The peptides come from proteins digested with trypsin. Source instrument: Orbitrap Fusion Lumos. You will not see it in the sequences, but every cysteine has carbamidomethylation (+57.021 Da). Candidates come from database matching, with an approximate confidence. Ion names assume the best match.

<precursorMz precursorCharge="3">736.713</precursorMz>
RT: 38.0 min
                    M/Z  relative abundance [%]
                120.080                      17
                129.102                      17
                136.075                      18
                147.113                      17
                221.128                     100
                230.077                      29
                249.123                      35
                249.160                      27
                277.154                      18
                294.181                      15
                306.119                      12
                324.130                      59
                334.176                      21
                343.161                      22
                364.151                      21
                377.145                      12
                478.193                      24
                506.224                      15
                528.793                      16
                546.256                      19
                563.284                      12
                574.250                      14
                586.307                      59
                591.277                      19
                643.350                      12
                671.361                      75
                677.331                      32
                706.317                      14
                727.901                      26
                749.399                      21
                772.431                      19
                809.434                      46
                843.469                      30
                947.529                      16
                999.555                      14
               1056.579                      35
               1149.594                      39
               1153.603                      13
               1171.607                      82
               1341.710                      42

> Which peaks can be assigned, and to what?
221.13 = a2, 1171.61 = y12, 671.36 = y14^2, 586.31 = y12^2, 809.43 = y16^2, 1341.71 = y14, 1056.58 = y11, 249.12 = b2, 843.47 = y8, 230.08 = internal DN, 249.16 = internal IY-CO, 727.90 = y15^2, 478.19 = b4, 343.16 = internal DNI, 334.18 = internal YIG, 364.15 = b3, 772.43 = y7, 591.28 = b5, 277.15 = internal IY, 136.08 = imm Y, 120.08 = imm F, 129.10 = y1-H2O, 147.11 = y1, 528.79 = y11^2, 506.22 = internal DNIY, 999.56 = y10, 574.25 = b5-NH3, 1153.60 = y12-H2O, 563.28 = a5, 377.15 = internal FDN

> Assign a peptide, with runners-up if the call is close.
TFDNIYIGIN[+0.9840]GGVATKTTGHK 99%

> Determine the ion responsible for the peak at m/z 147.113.
The ion y1 gives the peak at m/z 147.113; it corresponds to the last residue (K), charge 1+.

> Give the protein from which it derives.
Major outer membrane protein OmpA (PI172_1321, A0AAD1F7C5), residues 51 to 71; number of other genes with the same peptide: 10.